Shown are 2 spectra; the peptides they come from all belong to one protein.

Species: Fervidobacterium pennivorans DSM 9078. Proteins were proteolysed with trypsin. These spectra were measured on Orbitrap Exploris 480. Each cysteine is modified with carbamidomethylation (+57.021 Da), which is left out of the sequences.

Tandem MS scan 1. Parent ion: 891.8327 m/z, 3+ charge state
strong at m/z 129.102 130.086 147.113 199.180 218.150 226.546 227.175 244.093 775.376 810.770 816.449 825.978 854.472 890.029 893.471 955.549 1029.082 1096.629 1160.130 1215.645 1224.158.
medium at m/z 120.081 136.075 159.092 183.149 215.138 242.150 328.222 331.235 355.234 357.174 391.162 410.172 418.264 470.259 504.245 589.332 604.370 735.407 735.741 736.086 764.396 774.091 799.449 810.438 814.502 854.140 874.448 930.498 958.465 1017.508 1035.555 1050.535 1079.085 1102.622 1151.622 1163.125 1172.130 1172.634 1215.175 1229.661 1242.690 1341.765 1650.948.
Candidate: IIQDFFMKGEVLRPGQPISVSLAK (prob. 0.99)
Ions assigned: y1 147.113, y2 218.150, y3 331.235, y4 418.264, y6 604.370, y8 814.502, y11 1096.629, y16 1650.948, y16++ 825.978, y17++ 890.029, y18++ 955.549, y19++ 1029.082, y20++ 1102.622, y21++ 1160.130, y22++ 1224.158, y23+++ 854.140, b2 227.175, b3 355.234, b4 470.259, b6 764.396, b16++ 930.498, b18++ 1035.555, b19++ 1079.085, b21++ 1172.130, y1-H2O 129.102, y1-NH3 130.086, y21-NH3++ 1151.622, y22-NH3++ 1215.645, b21-H2O++ 1163.125, a2 199.180, int. IQ 242.150, int. QD 244.093, int. IQD 357.174, int. QDF 391.162, int. DFF 410.172, int. IQDF 504.245, F immonium 120.081, y23+++ 13C 854.472, b21++ 13C 1172.634

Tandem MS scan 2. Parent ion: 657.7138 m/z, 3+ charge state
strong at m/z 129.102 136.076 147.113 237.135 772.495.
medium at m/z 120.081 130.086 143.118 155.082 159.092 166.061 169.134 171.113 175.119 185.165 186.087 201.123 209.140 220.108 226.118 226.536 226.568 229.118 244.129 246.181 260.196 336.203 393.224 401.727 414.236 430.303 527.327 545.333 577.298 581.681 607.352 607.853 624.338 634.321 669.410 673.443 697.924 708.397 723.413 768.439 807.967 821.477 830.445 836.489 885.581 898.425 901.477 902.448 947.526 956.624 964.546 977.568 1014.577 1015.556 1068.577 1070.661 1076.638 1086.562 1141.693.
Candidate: LDKGYGPVANAIVKDGILK (prob. 0.99)
Ions assigned: y1 147.113, y2 260.196, y4 430.303, y5 545.333, y7 772.495, y8 885.581, y9 956.624, y10 1070.661, y11 1141.693, y13++ 669.410, y14++ 697.924, y16++ 807.967, y17+++ 581.681, b2 229.118, b4 414.236, b5 577.298, b6 634.321, b8 830.445, b9 901.477, b11 1086.562, y1-H2O 129.102, y1-NH3 130.086, y5-H2O 527.327, a2 201.123, Y immonium 136.076

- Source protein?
  Translation initiation factor IF-2 (infB, H9UEB1).

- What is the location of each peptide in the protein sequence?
  IIQDFFMKGEVLRPGQPISVSLAK (103-126), LDKGYGPVANAIVKDGILK (358-376).

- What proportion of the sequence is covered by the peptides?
  6% coverage, from 43 of 684 residues.